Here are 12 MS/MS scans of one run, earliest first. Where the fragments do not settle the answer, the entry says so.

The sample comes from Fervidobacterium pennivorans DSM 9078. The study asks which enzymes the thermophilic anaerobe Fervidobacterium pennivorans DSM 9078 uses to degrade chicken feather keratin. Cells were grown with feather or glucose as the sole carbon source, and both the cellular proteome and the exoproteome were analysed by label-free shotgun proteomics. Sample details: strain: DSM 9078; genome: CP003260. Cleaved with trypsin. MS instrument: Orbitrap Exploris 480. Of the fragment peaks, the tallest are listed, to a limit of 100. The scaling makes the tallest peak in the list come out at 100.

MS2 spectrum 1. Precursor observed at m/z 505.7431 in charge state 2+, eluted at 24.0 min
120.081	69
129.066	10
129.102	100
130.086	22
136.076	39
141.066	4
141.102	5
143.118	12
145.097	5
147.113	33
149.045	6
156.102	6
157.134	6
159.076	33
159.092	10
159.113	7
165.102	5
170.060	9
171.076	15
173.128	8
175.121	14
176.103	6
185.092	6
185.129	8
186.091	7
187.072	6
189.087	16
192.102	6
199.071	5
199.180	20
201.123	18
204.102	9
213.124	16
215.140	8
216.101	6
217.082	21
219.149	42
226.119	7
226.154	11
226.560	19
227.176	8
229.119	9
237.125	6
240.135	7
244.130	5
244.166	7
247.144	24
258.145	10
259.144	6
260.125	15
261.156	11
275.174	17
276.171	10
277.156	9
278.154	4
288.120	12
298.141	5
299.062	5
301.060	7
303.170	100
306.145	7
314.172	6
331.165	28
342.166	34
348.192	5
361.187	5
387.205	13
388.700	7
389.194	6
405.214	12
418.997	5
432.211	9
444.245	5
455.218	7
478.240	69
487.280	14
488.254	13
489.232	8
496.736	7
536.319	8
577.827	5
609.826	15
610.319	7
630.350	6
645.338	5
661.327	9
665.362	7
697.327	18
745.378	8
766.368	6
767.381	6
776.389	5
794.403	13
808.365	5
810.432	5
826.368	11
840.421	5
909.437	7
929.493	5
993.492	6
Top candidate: TDEEFKNK 0.90
Peak annotations:
mz,ion
147.113,y1
261.156,y2
536.319,y4
665.362,y5
794.403,y6
909.437,y7
455.218,y7++
217.082,b2
129.102,y1-H2O
130.086,y1-NH3
244.130,y2-NH3
776.389,y6-H2O
388.700,y6-H2O++
389.194,y6-NH3++
199.071,b2-H2O
189.087,a2
496.736,precursor-H2O++
120.081,F immonium

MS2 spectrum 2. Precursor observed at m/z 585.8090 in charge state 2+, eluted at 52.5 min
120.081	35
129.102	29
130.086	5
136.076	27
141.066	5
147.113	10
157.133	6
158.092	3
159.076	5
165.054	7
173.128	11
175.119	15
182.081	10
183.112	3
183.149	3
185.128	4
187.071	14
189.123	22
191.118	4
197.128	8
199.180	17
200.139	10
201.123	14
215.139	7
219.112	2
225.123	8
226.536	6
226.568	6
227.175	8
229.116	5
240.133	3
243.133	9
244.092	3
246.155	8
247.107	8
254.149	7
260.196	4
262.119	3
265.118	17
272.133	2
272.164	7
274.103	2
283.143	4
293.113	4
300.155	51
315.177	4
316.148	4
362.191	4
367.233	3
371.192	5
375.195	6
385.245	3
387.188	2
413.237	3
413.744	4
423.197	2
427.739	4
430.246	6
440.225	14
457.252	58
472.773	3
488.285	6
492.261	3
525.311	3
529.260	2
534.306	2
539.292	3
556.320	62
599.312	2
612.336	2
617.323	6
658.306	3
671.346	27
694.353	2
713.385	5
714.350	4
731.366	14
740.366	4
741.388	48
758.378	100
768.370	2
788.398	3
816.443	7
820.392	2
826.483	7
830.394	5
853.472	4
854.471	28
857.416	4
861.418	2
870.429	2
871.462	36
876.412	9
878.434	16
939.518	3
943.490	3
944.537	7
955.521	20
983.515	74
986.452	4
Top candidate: ADLLSDVPANR 0.99
Peak annotations:
mz,ion
175.119,y1
457.252,y4
556.320,y5
671.346,y6
758.378,y7
871.462,y8
187.071,b2
300.155,b3
413.237,b4
158.092,y1-NH3
272.133,y2-NH3
440.225,y4-NH3
539.292,y5-NH3
740.366,y7-H2O
159.076,a2
385.245,a4
316.148,internal LSD

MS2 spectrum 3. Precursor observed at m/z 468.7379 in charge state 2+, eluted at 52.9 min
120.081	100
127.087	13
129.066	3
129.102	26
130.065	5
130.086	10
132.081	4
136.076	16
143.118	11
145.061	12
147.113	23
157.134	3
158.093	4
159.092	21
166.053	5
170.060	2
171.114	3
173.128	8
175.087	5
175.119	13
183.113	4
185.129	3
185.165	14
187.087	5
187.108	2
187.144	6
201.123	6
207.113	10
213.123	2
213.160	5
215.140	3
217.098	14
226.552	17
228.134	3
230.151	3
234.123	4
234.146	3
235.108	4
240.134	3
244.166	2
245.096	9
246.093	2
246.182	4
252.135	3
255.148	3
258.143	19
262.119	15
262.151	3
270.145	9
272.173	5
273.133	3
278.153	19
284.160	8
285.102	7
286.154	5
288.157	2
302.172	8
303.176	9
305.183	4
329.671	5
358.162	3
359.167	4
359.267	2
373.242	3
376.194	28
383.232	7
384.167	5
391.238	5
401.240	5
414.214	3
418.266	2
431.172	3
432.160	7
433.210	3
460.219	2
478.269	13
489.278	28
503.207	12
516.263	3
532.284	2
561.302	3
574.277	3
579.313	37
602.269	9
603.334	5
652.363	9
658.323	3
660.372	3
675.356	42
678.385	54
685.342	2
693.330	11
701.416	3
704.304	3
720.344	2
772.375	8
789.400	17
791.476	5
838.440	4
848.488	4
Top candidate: FNWINSR 0.99
Peak annotations:
mz,ion
175.119,y1
262.151,y2
376.194,y3
489.278,y4
675.356,y5
789.400,y6
262.119,b2
158.093,y1-NH3
359.167,y3-NH3
329.671,y5-NH3++
772.375,y6-NH3
431.172,b3-NH3
234.123,a2
414.214,internal NWI
120.081,F immonium
159.092,W immonium

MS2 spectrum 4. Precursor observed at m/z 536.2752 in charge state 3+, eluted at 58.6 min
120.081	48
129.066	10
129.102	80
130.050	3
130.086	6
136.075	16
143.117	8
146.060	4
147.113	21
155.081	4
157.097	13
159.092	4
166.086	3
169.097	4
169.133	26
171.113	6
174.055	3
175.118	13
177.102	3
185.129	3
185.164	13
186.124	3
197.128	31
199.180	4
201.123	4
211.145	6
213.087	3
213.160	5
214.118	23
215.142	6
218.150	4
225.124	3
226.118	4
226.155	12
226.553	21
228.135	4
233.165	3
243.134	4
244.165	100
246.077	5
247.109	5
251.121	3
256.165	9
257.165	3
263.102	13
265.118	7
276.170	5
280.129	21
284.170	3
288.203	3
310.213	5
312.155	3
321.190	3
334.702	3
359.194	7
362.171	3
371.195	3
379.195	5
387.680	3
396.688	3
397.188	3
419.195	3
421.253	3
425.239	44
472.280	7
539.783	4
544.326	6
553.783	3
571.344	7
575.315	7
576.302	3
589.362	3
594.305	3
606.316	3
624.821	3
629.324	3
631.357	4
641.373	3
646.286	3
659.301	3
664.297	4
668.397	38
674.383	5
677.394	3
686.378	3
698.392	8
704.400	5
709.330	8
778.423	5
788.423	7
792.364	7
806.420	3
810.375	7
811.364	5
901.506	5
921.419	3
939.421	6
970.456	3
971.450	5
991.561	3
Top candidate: AGFKW[Trp->Kynurenin]DTEPVIDPK 0.75
Peak annotations:
mz,ion
147.113,y1
244.165,y2
359.194,y3
472.280,y4
571.344,y5
668.397,y6
334.702,y6++
129.066,b2
594.305,b5
709.330,b6
810.375,b7
939.421,b8
624.821,b11++
129.102,y1-H2O
130.086,y1-NH3
226.155,y2-H2O
792.364,b7-H2O
396.688,b7-H2O++
310.213,internal PVI
425.239,internal PVID
120.081,F immonium
159.092,W immonium

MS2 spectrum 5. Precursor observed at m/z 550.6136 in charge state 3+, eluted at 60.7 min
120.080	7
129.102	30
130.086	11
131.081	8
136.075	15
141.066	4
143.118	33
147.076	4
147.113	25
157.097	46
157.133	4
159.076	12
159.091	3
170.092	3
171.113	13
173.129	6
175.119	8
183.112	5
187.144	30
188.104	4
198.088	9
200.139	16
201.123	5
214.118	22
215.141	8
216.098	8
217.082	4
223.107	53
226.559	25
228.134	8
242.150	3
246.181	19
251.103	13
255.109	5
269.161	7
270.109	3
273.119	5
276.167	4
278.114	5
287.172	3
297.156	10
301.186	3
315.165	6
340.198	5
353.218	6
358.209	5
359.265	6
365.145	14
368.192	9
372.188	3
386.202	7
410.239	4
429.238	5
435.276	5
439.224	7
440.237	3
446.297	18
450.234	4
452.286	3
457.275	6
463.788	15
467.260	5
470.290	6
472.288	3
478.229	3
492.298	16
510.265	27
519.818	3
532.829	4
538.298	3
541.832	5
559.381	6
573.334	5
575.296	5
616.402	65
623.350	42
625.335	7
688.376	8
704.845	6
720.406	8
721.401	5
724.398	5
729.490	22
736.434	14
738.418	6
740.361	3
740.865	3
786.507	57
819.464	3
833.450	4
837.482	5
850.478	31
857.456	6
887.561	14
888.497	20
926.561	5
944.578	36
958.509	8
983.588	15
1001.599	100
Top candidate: GLASEAYTHFTSPIR 0.85
Peak annotations:
mz,ion
175.119,y1
472.288,y4
573.334,y5
287.172,y5++
720.406,y6
857.456,y7
429.238,y7++
958.509,y8
704.845,y12++
740.361,y13++
171.113,b2
242.150,b3
228.134,y4-NH3++
143.118,a2
120.080,F immonium
136.075,Y immonium
740.865,y13++ M+1

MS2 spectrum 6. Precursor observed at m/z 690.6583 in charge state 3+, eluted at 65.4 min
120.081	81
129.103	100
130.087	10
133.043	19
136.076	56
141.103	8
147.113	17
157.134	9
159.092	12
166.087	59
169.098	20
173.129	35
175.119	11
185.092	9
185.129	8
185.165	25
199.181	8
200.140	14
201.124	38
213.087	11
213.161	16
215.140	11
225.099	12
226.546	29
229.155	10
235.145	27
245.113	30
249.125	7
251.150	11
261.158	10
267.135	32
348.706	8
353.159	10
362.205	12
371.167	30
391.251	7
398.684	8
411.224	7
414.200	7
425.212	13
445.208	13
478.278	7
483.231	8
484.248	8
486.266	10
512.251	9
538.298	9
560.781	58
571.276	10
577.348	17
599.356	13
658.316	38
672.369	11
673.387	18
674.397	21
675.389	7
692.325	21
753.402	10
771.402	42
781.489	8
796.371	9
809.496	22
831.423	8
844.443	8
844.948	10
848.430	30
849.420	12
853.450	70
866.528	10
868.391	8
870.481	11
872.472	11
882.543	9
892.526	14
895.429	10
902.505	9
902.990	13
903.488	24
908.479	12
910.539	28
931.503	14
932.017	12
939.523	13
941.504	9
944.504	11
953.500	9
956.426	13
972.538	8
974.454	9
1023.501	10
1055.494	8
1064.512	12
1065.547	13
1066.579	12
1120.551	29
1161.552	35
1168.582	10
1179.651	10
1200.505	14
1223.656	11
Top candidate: AKYGFDGETC[Carbamidomethyl]AVLSSIHSQ 0.99
Peak annotations:
mz,ion
371.167,y3
484.248,y4
571.276,y5
658.316,y6
771.402,y7
870.481,y8
941.504,y9
200.140,b2
868.391,b8
1200.505,b11
353.159,y3-H2O
753.402,y7-H2O
853.450,y8-NH3
425.212,internal SSIH
120.081,F immonium
133.043,C(cam) immonium
136.076,Y immonium

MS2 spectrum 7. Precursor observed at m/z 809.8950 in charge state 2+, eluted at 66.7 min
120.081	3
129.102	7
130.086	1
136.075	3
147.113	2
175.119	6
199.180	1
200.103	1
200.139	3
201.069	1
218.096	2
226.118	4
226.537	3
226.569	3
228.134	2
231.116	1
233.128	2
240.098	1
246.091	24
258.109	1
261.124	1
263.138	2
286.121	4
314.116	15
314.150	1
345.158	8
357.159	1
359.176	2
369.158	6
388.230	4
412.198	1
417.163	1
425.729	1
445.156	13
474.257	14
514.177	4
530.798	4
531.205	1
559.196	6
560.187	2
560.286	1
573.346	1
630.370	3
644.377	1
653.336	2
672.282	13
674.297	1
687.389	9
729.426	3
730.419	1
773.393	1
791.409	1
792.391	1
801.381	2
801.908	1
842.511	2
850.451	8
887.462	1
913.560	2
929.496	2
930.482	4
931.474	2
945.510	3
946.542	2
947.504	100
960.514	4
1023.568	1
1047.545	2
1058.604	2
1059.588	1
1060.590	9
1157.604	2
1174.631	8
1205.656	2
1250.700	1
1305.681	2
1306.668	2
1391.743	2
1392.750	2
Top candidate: C[Pyro-carbamidomethyl]AVMNLPYGGGKGGVR 0.70
Peak annotations:
mz,ion
175.119,y1
388.230,y4
573.346,y6
630.370,y7
687.389,y8
850.451,y9
425.729,y9++
947.504,y10
474.257,y10++
1060.590,y11
530.798,y11++
1174.631,y12
1305.681,y13
653.336,y13++
314.116,b3
445.156,b4
559.196,b5
672.282,b6
930.482,y10-NH3
1157.604,y12-NH3
286.121,a3
417.163,a4
531.205,a5
801.381,precursor-NH3++
200.139,internal NL-CO
218.096,internal MN-CO
228.134,internal NL
231.116,internal VM
233.128,internal PY-CO
246.091,internal MN
261.124,internal PY
345.158,internal VMN
359.176,internal MNL
560.286,internal PYGGGK
136.075,Y immonium

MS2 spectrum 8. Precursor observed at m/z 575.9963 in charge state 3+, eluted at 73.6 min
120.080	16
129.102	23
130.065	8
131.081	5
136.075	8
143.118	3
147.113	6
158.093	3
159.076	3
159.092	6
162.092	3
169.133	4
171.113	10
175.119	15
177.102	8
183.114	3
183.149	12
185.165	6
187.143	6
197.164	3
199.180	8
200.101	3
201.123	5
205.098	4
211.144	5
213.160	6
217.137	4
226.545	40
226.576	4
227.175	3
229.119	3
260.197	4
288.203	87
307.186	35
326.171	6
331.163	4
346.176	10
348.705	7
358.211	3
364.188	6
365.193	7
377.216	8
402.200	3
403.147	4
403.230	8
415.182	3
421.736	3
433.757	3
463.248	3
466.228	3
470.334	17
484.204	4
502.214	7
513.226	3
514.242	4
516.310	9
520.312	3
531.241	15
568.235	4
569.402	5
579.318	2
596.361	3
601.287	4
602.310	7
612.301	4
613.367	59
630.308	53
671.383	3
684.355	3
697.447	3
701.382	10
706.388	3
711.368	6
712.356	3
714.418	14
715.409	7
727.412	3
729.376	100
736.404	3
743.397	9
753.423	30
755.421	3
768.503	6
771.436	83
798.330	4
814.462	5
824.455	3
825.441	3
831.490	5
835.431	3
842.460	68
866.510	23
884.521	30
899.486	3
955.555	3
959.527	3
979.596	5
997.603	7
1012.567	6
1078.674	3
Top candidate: KSDAEVVIIGTPIDLR 0.99
Peak annotations:
mz,ion
175.119,y1
288.203,y2
403.230,y3
516.310,y4
613.367,y5
307.186,y5++
714.418,y6
771.436,y7
884.521,y8
997.603,y9
331.163,b3
402.200,b4
531.241,b5
630.308,b6
729.376,b7
365.193,b7++
842.460,b8
421.736,b8++
955.555,b9
1012.567,b10
158.093,y1-NH3
348.705,y6-H2O++
753.423,y7-H2O
377.216,y7-H2O++
866.510,y8-H2O
433.757,y8-H2O++
979.596,y9-H2O
1078.674,y10-H2O
513.226,b5-H2O
612.301,b6-H2O
711.368,b7-H2O
712.356,b7-NH3
824.455,b8-H2O
825.441,b8-NH3
602.310,a6
701.382,a7
814.462,a8
131.081,internal GT-CO
143.118,internal IG-CO
159.076,internal GT
171.113,internal IG
183.149,internal PI-CO
185.165,internal VI-CO
199.180,internal II-CO
201.123,internal EV-CO
211.144,internal PI
213.160,internal VI
227.175,internal II
229.119,internal EV
326.171,internal PID
403.147,internal SDAE
415.182,internal DAEV

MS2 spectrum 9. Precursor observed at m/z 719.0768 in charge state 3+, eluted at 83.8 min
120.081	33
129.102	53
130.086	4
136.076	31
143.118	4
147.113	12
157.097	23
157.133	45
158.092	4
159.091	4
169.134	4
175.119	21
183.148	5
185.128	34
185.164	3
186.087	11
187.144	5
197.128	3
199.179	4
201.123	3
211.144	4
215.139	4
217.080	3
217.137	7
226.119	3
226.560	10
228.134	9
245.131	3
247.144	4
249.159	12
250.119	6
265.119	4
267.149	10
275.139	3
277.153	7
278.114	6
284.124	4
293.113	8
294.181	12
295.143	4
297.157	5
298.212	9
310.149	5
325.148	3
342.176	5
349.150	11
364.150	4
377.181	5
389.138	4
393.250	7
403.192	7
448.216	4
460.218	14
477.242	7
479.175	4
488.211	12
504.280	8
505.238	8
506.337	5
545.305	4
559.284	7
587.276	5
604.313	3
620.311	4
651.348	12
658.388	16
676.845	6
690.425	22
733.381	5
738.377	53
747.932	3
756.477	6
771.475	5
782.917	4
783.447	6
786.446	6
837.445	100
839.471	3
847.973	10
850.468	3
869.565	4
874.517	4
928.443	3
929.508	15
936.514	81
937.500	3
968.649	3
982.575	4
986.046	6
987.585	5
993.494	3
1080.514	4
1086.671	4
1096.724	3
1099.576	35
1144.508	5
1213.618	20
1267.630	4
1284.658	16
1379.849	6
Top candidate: AIIYEADPADKVIHIIVFK 0.99
Peak annotations:
mz,ion
147.113,y1
294.181,y2
393.250,y3
197.128,y3++
506.337,y4
756.477,y6
869.565,y7
1096.724,y9
1379.849,y12
690.425,y12++
747.932,y13++
783.447,y14++
847.973,y15++
929.508,y16++
986.046,y17++
185.128,b2
298.212,b3
129.102,y1-H2O
130.086,y1-NH3
277.153,y2-NH3
839.471,y15-NH3++
157.133,a2
284.124,internal ADP
364.150,internal YEA
479.175,internal YEAD
120.081,F immonium
136.076,Y immonium

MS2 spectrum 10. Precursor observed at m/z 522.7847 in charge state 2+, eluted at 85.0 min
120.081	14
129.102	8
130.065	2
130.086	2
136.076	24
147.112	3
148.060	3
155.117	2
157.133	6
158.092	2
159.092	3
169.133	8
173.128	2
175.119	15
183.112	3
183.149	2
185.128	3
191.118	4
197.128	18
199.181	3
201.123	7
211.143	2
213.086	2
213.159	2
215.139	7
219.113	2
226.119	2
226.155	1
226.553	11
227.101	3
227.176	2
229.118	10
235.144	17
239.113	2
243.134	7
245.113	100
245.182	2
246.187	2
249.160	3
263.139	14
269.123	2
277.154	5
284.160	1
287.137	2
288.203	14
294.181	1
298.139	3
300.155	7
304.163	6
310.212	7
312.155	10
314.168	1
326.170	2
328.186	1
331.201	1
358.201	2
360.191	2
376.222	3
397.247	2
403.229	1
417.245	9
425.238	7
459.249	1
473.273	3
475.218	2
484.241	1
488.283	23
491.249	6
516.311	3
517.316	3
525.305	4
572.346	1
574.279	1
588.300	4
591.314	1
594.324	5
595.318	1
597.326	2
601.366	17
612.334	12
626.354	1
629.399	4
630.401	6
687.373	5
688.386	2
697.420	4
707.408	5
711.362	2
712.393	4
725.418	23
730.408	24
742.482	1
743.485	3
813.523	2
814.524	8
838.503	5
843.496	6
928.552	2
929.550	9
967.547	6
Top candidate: YVIDPVIPE 0.99
Peak annotations:
mz,ion
148.060,y1
245.113,y2
358.201,y3
263.139,b2
376.222,b3
491.249,b4
588.300,b5
687.373,b6
227.101,y2-H2O
235.144,a2
310.212,internal PVI
312.155,internal DPV
326.170,internal IDP
328.186,internal VID
425.238,internal VIDP
136.076,Y immonium

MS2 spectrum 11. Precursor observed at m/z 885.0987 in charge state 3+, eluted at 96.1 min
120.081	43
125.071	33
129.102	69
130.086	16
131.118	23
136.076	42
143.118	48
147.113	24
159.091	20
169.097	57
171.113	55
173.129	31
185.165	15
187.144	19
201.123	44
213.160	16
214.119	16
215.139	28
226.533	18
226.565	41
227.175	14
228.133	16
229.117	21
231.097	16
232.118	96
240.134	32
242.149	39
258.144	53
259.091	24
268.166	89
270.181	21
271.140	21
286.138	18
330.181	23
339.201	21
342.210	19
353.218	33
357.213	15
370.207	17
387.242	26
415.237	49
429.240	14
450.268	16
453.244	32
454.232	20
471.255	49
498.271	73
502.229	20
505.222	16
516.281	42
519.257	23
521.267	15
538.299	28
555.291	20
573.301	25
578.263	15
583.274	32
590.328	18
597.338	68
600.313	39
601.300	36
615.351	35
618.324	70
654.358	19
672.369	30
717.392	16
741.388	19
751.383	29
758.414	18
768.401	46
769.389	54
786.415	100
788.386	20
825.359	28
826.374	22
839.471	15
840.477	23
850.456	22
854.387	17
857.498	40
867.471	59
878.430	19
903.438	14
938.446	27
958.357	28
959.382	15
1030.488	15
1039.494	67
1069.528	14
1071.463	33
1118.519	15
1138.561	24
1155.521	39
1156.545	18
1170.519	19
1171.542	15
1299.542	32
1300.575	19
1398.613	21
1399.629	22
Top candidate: MNQNWKDISIGDLVTLDTEGFEK 0.90
Peak annotations:
mz,ion
147.113,y1
825.359,y7
938.446,y8
1039.494,y9
1138.561,y10
129.102,y1-H2O
130.086,y1-NH3
258.144,y2-H2O
120.081,F immonium
159.091,W immonium

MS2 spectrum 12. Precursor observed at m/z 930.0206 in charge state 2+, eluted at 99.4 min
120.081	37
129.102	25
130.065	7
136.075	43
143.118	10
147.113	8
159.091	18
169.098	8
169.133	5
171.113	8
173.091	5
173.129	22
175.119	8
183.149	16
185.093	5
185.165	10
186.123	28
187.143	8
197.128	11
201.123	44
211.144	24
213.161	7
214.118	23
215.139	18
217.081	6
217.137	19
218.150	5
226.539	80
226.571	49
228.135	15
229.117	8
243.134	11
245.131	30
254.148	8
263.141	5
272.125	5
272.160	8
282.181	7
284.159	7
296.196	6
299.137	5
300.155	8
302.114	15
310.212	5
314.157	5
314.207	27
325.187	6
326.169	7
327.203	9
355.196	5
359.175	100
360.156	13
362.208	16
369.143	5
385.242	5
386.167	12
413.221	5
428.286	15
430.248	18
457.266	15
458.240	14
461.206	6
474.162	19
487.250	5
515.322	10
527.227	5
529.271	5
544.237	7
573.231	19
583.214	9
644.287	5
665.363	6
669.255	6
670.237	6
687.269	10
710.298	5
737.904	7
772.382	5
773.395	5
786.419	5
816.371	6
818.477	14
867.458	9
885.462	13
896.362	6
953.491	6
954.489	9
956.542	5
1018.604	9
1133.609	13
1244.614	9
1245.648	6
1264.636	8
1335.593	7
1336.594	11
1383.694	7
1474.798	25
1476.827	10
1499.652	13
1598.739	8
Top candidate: SLLAPLMDSLGFVSPLAK 0.99
Peak annotations:
mz,ion
147.113,y1
218.150,y2
428.286,y4
515.322,y5
818.477,y8
1018.604,y10
1133.609,y11
1474.798,y14
737.904,y14++
201.123,b2
314.207,b3
385.242,b4
1245.648,b12
129.102,y1-H2O
296.196,b3-H2O
173.129,a2
120.081,F immonium